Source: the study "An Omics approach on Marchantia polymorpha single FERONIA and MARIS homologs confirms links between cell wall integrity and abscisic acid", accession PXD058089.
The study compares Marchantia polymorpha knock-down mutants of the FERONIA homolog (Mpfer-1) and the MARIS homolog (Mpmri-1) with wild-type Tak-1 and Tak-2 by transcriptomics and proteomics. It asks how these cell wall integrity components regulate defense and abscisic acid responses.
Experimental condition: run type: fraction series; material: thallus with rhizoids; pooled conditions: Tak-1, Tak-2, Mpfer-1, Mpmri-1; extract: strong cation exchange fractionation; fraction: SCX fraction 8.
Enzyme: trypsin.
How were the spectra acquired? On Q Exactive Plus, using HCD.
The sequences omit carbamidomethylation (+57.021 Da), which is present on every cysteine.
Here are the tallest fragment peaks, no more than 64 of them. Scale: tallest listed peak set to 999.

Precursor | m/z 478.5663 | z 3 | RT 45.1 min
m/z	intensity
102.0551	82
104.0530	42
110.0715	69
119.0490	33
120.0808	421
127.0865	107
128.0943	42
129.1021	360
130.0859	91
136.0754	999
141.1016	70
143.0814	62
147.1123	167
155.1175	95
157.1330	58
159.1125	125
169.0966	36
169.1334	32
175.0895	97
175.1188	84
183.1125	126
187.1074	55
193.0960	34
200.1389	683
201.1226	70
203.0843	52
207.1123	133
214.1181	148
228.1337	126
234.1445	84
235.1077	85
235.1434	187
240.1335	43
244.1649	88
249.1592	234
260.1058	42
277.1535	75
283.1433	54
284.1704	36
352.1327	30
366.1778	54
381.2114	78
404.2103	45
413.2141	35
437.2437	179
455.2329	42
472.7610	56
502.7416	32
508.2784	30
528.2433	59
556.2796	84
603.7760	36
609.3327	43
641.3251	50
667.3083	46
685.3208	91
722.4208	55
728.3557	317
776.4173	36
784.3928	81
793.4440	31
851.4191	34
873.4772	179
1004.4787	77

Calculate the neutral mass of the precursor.
Neutral mass = 3 × (m/z − 1.00728) = 1432.677 Da.

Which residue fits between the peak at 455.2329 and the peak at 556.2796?
Gap of 101.0467 observed, consistent with residue mass 101.0477 for threonine (T).

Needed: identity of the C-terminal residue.
K, lysine.

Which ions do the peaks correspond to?
136.0754 -> imm Y, 200.1389 -> a2, 129.1021 -> y1-H2O, 147.1123 -> y1, 228.1337 -> b2, 685.3208 -> y6, 130.0859 -> y1-NH3, 556.2796 -> y5, 102.0551 -> imm E, 784.3928 -> y7, 1004.4787 -> y9, 110.0715 -> imm H, 667.3083 -> y6-H2O, 455.2329 -> y4, 260.1058 -> int. AMG, 104.0530 -> imm M, 603.7760 -> y11 2+, 284.1704 -> y2, 502.7416 -> y9 2+, 352.1327 -> int. MGY

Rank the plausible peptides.
NIAMGYVETGNHK
Confidence: very high

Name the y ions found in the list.
y1, y2, y4, y5, y6, y7, y9 and y11.

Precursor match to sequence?
Calculated m/z: 478.5662; error: +0.1 ppm.